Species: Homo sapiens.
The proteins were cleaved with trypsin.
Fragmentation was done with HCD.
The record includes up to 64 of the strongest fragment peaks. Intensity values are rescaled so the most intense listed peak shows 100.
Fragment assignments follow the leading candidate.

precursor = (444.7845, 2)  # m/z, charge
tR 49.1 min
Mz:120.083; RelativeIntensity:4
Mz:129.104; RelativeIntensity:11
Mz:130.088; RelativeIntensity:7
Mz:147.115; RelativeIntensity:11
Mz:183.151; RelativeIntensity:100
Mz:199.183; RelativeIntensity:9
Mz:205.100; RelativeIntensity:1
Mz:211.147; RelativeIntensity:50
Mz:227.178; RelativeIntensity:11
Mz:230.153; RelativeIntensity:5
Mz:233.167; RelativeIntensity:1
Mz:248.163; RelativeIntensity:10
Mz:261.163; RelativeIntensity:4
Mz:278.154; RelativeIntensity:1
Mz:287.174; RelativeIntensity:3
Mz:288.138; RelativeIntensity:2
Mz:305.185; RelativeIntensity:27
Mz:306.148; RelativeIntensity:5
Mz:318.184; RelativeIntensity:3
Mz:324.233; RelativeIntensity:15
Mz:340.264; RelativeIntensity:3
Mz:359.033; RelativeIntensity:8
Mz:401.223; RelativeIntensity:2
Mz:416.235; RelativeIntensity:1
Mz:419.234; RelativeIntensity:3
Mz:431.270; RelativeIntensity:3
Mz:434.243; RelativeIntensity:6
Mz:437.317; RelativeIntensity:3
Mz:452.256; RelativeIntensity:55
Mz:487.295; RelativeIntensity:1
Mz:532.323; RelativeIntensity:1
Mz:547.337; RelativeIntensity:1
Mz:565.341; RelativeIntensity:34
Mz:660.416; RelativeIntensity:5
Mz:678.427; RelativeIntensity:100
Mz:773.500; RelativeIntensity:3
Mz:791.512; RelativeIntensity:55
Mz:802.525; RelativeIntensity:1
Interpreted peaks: y1+ 147.115, y2+ 248.163, y3+ 305.185, y4+ 452.256, y5+ 565.341, y6+ 678.427, y7+ 791.512, b2+ 211.147, b3+ 324.233, b4+ 437.317, y1-H2O+ 129.104, y1-NH3+ 130.088, y2-H2O+ 230.153, y3-H2O+ 287.174, y4-H2O+ 434.243, y6-H2O+ 660.416, y7-H2O+ 773.500, a2+ 183.151, internal LL-CO 199.183, internal FG 205.100, internal LL 227.178, internal IF-CO 233.167, internal IF 261.163, internal FGT-H2O 288.138, internal FGT 306.148, internal IFG 318.184, internal LLI 340.264, internal IFGT 419.234, internal LIFG 431.270, imm F 120.083
Putative peptide: PLLIFGTK
Match confidence: near certain
Mass error: +7.2 ppm; Backbone bonds with an ion: 7 of 7; Protein match: Tubulin monoglycylase TTLL3 (TTLL3, Q9Y4R7); Taxon: Homo sapiens